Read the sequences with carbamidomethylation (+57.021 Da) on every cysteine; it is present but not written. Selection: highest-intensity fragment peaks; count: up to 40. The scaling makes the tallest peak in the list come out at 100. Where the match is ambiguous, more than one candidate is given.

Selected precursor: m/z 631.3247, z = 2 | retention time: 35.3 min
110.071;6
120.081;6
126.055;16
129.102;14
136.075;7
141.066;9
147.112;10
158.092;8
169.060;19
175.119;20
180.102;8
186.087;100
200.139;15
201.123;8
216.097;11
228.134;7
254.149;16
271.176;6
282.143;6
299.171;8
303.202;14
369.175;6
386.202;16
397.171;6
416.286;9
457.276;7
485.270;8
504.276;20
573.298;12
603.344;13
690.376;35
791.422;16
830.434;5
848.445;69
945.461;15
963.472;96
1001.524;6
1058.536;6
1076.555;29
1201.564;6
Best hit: ANIDGTSVSLER
Match probability: 0.99
Runners-up: nothing close
PTMs: none
Precursor error: +3.1 ppm
From protein: Complement component 1 Q subcomponent-binding protein, mitochondrial-like (LOC116287896, A0A6P8H4V5)
Protein positions: 100-111
Residues the ladder does not order: A1-N2, S9-E11
Identified fragments:
110.071;6 <unassigned>
120.081;6 <unassigned>
126.055;16 <unassigned>
129.102;14 <unassigned>
136.075;7 <unassigned>
141.066;9 <unassigned>
147.112;10 <unassigned>
158.092;8 <a2>
169.060;19 <b2-NH3>
175.119;20 <y1>
180.102;8 <unassigned>
186.087;100 <b2>
200.139;15 <int NI-CO>
201.123;8 <int SL>
216.097;11 <unassigned>
228.134;7 <int NI>
254.149;16 <unassigned>
271.176;6 <a3>
282.143;6 <b3-NH3>
299.171;8 <b3>
303.202;14 <unassigned>
369.175;6 <unassigned>
386.202;16 <unassigned>
397.171;6 <b4-NH3>
416.286;9 <unassigned>
457.276;7 <unassigned>
485.270;8 <unassigned>
504.276;20 <y4>
573.298;12 <unassigned>
603.344;13 <y5>
690.376;35 <y6>
791.422;16 <y7>
830.434;5 <y8-H2O>
848.445;69 <y8>
945.461;15 <y9-H2O>
963.472;96 <y9>
1001.524;6 <unassigned>
1058.536;6 <y10-H2O>
1076.555;29 <y10>
1201.564;6 <unassigned>

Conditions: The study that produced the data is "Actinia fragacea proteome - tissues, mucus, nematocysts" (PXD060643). The sample originates from Actinia fragacea. Sample conditions: material: nematocysts; extract: SDT buffer protein extract, trypsin digest. Digestion: trypsin. Source instrument: Q Exactive HF.